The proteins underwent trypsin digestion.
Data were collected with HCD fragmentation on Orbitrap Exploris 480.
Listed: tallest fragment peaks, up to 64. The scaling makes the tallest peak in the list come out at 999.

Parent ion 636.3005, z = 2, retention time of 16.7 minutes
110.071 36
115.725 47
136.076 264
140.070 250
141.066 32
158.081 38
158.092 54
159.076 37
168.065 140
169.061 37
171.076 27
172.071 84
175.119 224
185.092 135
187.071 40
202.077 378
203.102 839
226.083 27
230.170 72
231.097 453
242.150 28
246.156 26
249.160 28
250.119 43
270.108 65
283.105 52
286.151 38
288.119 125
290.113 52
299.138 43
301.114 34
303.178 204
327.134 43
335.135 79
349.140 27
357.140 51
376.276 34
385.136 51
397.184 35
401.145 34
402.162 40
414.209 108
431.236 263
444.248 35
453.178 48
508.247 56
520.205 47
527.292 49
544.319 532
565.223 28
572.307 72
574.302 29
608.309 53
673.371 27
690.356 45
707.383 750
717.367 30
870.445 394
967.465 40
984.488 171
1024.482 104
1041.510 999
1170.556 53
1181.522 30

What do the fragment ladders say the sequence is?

From precursor m/z 636.3005 and charge 2+, the neutral mass comes to 1270.586 Da.

y ions in order from the C-terminus, measured from water plus a proton (19.018):
y1 175.119: +156.101 = R
y2 246.156: +71.037 = A
y3 303.178: +57.022 = G
y4 431.236: +128.058 = Q
y5 544.319: +113.083 = L/I
y6 707.383: +163.064 = Y
y7 870.445: +163.062 = Y
y8 984.488: +114.043 = N
y9 1041.510: +57.022 = G
y10 1170.556: +129.046 = E
Spacing between the final y ion and MH+: 101.04 = T

Starting from a proton (1.007), the b series reads from the N-terminus:
b2 231.097: +230.090 = a gap, perhaps E + T, or M + V
b3 288.119: +57.022 = G
b4 402.162: +114.043 = N
b5 565.223: +163.061 = Y

The spectrum matches TEGNYYLQGAR, whose calculated mass is 1270.594 Da. The masses do not tell L from I, so that choice is not read from the ladders.

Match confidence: highly likely
Fragment matches: 136.076 = Y immonium, 158.092 = y1-NH3+, 159.076 = int(EG-CO), 169.061 = int(EG-H2O), 172.071 = int(GN), 175.119 = y1+, 187.071 = int(EG), 203.102 = a2+, 231.097 = b2+, 242.150 = int(LQ), 246.156 = y2+, 270.108 = b3-H2O+, 283.105 = int(EGN-H2O), 286.151 = y3-NH3+, 288.119 = b3+, 299.138 = int(YY-CO), 301.114 = int(EGN), 303.178 = y3+, 327.134 = int(YY), 335.135 = int(GNY), 385.136 = b4-NH3+, 402.162 = b4+, 414.209 = y4-NH3+, 431.236 = y4+, 527.292 = y5-NH3+, 544.319 = y5+, 565.223 = b5+, 690.356 = y6-NH3+, 707.383 = y6+, 870.445 = y7+, 967.465 = y8-NH3+, 984.488 = y8+, 1024.482 = y9-NH3+, 1041.510 = y9+, 1170.556 = y10+